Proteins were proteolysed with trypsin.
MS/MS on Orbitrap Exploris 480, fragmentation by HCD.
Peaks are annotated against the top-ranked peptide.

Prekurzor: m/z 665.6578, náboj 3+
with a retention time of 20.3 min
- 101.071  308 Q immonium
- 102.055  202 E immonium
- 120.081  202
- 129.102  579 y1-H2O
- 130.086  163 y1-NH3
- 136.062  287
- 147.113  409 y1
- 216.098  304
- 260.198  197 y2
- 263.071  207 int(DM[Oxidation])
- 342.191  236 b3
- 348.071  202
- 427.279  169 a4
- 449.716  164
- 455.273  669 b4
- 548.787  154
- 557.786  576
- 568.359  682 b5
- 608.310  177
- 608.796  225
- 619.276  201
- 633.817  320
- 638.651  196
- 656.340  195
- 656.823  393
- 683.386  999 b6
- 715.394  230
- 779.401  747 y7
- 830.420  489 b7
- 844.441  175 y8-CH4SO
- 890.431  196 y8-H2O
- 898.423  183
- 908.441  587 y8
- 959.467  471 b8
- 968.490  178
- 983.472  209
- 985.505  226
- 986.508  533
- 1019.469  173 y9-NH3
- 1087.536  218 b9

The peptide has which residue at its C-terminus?
The residue is lysine (K).

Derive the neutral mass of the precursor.
1993.952 Da, found by subtracting 1.00728 from the m/z and multiplying the difference by 3.

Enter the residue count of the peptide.
A total of 17 residues.

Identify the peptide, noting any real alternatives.
RGQILDM[Oxidation]EQEGDM[Oxidation]SIIK, probability 0.99

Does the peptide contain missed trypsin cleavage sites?
1 altogether: after R1.